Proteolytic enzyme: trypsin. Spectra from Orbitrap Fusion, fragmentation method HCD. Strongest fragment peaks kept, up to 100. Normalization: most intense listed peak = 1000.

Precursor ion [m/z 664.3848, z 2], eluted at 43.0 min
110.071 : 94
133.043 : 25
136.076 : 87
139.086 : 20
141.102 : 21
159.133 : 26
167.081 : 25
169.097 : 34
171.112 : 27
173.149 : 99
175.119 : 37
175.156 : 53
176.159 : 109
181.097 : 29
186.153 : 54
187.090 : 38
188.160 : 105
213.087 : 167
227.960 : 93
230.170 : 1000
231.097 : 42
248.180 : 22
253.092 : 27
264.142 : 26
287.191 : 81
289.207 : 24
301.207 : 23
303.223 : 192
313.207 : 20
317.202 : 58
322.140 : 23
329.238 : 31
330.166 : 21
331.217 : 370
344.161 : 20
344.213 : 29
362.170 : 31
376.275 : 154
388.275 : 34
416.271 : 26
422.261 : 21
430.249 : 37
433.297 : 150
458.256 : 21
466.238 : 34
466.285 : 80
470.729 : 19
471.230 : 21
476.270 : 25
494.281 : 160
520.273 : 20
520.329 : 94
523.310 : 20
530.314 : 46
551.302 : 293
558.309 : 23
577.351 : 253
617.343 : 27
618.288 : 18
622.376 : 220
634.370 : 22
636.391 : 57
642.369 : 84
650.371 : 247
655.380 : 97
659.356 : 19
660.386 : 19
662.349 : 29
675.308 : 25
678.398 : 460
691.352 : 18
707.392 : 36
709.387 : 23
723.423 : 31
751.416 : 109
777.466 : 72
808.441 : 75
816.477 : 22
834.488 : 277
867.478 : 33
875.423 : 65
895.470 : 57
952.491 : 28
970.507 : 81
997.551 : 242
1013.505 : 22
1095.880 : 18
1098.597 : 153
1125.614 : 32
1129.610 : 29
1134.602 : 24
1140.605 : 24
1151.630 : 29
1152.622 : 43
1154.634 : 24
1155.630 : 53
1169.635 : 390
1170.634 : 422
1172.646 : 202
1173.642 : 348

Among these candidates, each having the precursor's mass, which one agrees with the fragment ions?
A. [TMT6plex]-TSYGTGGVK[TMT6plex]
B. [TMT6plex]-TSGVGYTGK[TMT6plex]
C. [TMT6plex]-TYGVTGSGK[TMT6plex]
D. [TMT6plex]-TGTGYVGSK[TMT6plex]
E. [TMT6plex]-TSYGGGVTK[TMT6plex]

(C)

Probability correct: 99%
Explained peaks: 376.275 (y1), 433.297 (y2), 520.329 (y3), 577.351 (y4), 678.398 (y5), 777.466 (y6), 834.488 (y7), 997.551 (y8), 331.217 (b1), 494.281 (b2), 551.302 (b3), 650.371 (b4), 751.416 (b5), 808.441 (b6), 895.470 (b7), 952.491 (b8), 416.271 (y2-NH3), 660.386 (y5-H2O), 816.477 (y7-H2O), 476.270 (b2-H2O), 303.223 (a1), 466.285 (a2), 523.310 (a3), 622.376 (a4), 723.423 (a5), 867.478 (a7), 655.380 (prec-H2O++), 136.076 (immonium Y), 230.170 (intact tag)